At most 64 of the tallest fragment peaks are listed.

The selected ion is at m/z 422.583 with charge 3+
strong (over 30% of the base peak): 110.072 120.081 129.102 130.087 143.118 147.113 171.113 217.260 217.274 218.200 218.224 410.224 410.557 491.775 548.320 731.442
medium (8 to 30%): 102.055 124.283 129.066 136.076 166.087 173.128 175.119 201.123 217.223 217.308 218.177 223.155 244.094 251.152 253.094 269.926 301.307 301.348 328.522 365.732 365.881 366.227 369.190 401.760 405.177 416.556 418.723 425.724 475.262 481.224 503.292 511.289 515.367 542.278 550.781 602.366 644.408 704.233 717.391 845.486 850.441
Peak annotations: {"143.118": "a2", "129.102": "y1-H2O", "147.113": "y1", "491.775": "y9++", "130.087": "y1-NH3", "548.320": "y10++", "171.113": "b2", "110.072": "immonium H", "365.881": "y10+++", "845.486": "y8", "475.262": "b9++", "365.732": "y7++"}
Sequence: AVLHDGRTVAVK
Reliability: near certain
Other possibilities: none
Chemical formula: C55H96N18O16; Theoretical neutral mass: 1264.7252 Da; Matched intensity: 41%; Bonds covered: 6 of 11; Measured neutral mass: 1264.727 Da

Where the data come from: The sample was prepared from Mus musculus. Sample details: strain: C57BL/10J; extract: SDS lysate, MED FASP LysC and trypsin digest. The enzyme used for digestion was trypsin. These are HCD spectra acquired on Q Exactive HF.